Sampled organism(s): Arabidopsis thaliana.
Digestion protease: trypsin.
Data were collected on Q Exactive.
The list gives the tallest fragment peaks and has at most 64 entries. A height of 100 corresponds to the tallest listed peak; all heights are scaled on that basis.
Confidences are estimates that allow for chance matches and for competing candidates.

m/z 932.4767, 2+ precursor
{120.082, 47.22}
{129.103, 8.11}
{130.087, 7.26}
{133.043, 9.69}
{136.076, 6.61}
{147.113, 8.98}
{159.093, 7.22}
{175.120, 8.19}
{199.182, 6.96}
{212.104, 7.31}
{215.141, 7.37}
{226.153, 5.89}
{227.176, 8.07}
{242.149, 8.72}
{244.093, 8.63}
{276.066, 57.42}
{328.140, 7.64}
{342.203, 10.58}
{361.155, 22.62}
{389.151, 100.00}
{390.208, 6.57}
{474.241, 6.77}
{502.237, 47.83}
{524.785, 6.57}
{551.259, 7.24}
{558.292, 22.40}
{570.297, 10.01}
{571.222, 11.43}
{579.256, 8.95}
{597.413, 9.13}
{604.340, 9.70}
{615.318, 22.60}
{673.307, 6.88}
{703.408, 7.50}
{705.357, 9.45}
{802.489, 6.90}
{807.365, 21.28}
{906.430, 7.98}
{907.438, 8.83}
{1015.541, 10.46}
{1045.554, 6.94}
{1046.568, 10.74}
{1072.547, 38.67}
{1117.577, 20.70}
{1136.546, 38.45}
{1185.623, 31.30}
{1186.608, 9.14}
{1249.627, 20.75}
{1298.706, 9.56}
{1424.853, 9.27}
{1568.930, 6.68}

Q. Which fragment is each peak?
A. 120.082 is immonium F, 129.103 is y1-H2O, 130.087 is y1-NH3, 133.043 is a1, 136.076 is immonium Y, 147.113 is y1, 199.182 is int. IL-CO, 227.176 is int. IL, 276.066 is b2, 342.203 is int. DIL, 361.155 is a3, 389.151 is b3, 474.241 is a4, 502.237 is b4, 558.292 is y4, 615.318 is b5, 705.357 is y5, 1072.547 is y10-CH4SO, 1136.546 is y10, 1249.627 is y11

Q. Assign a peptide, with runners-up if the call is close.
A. C[Carbamidomethyl]DILLLGGGM[Oxidation]IFTFYK
How sure: 0.99

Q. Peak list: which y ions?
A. y1, y4, y5, y10 and y11.

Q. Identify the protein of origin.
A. Phosphoglycerate kinase 1, chloroplastic (PGK1, Q9LD57), residues 292 to 307 (other genes whose proteins hold it: 2).

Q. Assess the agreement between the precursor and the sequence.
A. With a calculated m/z of 932.4728, the error comes to +4.2 ppm.